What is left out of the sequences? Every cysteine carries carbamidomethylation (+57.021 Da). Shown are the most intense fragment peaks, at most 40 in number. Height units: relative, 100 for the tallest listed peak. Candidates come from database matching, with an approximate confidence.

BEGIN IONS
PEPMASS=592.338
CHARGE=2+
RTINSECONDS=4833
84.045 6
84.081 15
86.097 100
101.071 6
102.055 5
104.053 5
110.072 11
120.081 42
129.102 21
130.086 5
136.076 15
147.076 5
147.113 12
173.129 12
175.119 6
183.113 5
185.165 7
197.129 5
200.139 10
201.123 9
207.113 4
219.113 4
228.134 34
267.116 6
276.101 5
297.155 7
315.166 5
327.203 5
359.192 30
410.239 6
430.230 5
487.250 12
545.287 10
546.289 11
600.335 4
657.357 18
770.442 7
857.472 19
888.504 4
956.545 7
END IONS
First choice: GGIVSLGIGAPDK [0.99]
Modifications: none
Theoretical neutral mass: 1182.6608 Da
Bonds covered: 9 of 12
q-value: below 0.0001
Species: Nematostella vectensis
Order not fixed by the main ion series: G1-I3, P11-D12
Annotation: 84.081 [imm. K-NH3], 86.097 [imm. L/I], 129.102 [y1-H2O], 130.086 [y1-NH3], 147.113 [y1], 173.129 [int SL-CO], 183.113 [int SL-H2O], 200.139 [a3], 201.123 [int SL], 228.134 [b3], 327.203 [b4], 359.192 [y3], 430.230 [y4], 487.250 [y5], 600.335 [y6], 657.357 [y7], 770.442 [y8], 857.472 [y9], 956.545 [y10]

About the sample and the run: organism=Nematostella vectensis. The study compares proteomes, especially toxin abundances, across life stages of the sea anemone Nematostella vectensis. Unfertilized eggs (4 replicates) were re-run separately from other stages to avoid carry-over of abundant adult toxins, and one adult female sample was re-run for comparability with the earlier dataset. The proteins had been digested by trypsin. The instrument in this experiment was Q Exactive; ions were fragmented by HCD.